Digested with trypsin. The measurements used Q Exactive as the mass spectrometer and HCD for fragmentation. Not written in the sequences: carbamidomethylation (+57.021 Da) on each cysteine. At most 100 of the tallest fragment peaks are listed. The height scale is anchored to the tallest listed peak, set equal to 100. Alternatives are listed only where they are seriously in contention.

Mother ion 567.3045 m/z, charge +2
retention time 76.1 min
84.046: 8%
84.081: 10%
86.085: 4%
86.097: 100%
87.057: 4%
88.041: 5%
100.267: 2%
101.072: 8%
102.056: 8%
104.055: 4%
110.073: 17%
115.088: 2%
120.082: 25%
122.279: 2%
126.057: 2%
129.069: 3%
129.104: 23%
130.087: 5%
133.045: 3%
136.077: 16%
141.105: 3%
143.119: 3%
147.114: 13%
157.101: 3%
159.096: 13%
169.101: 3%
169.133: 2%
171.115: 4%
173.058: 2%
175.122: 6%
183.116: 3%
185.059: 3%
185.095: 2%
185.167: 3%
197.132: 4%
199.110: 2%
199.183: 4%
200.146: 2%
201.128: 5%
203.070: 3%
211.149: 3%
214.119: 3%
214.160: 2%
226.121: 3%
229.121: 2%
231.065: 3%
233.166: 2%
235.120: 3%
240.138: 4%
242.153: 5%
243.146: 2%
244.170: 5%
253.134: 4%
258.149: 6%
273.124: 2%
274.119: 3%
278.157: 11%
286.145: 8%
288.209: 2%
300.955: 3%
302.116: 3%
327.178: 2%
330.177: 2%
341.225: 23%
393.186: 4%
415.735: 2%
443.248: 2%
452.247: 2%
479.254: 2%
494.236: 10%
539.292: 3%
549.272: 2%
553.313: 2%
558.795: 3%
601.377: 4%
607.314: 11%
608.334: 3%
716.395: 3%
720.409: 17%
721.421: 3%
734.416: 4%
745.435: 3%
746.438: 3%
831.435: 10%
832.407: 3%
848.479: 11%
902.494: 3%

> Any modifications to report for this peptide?
Modifications to report: none.

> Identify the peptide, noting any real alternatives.
DGLQLLTDMK
Confidence: 0.99
Next best: none found

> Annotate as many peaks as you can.
147.114 y1; 278.157 y2; 393.186 y3; 494.236 y4; 607.314 y5; 720.409 y6; 173.058 b2; 286.145 b3; 129.104 y1-H2O; 130.087 y1-NH3; 831.435 y7-NH3; 415.735 y7-H2O++; 88.041 a1; 258.149 a3; 558.795 parent-NH3++; 84.046 imm(Q-NH3); 84.081 imm(K-NH3); 86.097 imm(L/I); 101.072 imm(Q); 104.055 imm(M)

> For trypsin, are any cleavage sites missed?
Count: 0.

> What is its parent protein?
Pentatricopeptide repeat-containing protein 1, mitochondrial (PTCD1, O75127), residues 570 to 579.

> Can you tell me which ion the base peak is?
That's imm(L/I) at m/z 86.097, in other words the immonium ion of leucine or isoleucine.